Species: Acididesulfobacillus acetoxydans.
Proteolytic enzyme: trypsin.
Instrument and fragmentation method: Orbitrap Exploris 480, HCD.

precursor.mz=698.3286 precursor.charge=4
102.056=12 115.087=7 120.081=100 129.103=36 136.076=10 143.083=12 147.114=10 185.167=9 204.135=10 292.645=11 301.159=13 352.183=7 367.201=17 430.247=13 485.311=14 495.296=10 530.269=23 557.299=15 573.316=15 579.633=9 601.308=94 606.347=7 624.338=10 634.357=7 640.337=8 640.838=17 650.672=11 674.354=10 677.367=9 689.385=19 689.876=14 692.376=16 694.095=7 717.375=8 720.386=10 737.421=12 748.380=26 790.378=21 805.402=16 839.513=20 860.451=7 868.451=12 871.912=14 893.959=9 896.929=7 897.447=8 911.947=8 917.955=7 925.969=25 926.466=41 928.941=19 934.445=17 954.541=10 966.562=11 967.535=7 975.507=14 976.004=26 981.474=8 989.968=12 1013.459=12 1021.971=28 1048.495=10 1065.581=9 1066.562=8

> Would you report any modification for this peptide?
Yes, this peptide carries oxidation on M12.

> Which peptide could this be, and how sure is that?
SRATNAFGENYM[+15.9949]ETHNDVLEKYGK
Estimated confidence: very strong, 99%
Lower-ranked matches: none in contention

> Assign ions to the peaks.
Imm-E = 102.056; Imm-F = 120.081; y1-18 = 129.103; Imm-Y = 136.076; y1 = 147.114; y2 = 204.135; b6-17^2 = 292.645; b6^2 = 301.159; y3 = 367.201; y4 = 495.296; b5 = 530.269; a6 = 573.316; b6 = 601.308; y5 = 624.338; a7 = 720.386; y6 = 737.421; b7 = 748.380; y13^2 = 790.378; b8 = 805.402; y14^2 = 871.912; y15-64^2 = 896.929; y15^2 = 928.941; b9 = 934.445; y17-64^2 = 989.968; y17-17^2 = 1013.459; y17^2 = 1021.971; b10 = 1048.495; y9 = 1065.581

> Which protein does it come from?
Adenylyl-sulfate reductase (DEACI_0465, A0A8S0XAH9), residues 265 to 288.

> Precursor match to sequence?
Theoretical m/z 698.3252; mass error +4.9 ppm.